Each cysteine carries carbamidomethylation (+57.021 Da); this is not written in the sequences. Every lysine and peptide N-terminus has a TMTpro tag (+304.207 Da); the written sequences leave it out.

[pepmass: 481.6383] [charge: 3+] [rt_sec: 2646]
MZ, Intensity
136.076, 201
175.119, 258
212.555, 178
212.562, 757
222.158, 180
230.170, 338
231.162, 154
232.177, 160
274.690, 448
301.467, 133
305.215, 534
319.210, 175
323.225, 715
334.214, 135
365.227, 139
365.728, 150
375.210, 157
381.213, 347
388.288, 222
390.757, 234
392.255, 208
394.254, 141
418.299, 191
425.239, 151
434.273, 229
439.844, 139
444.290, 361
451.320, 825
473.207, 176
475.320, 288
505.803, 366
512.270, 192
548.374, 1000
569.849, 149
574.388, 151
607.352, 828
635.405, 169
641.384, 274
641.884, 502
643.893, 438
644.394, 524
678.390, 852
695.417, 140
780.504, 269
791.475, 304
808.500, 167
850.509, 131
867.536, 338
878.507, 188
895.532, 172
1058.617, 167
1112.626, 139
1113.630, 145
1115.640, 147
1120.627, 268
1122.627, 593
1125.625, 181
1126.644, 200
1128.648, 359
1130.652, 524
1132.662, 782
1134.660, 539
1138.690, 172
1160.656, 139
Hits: {"RYALSPK": "secure, 98%"}
Modifications: only the fixed ones; Monoisotopic mass: 1441.8902 Da; Precursor error: +2.0 ppm; Explained intensity: 33%; Organism: Mus musculus; Measured neutral mass: 1441.893 Da
Labelled peaks: {"y1": 451.32, "y2": 548.37, "y2²⁺": 274.69, "y3": 635.41, "b1²⁺": 231.16, "b3": 695.42, "b4": 808.50, "b5": 895.53, "b2-NH3": 607.35, "b3-NH3": 678.39, "b4-NH3": 791.48, "b5-NH3": 878.51, "a4": 780.50, "a5": 867.54, "imm. Y": 136.08, "intact tag": 305.22}

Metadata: The sample is from Mus musculus. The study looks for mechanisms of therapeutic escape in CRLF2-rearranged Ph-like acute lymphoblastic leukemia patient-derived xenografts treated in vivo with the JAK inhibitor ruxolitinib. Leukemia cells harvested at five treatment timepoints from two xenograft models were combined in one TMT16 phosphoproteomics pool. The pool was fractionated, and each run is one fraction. The sample: run type: fraction series; material: leukemia cells from xenograft; health: CRLF2-rearranged Ph-like B-cell acute lymphoblastic leukemia; treatment: ruxolitinib in vivo; extract: TiO2 phosphopeptide enrichment; mixed channels: ruxolitinib 0, 3, 7, 28, 56 days in two xenograft models; fraction: 12. The digest was prepared with trypsin. Instrument used: Q Exactive HF. Fragmentation used: HCD.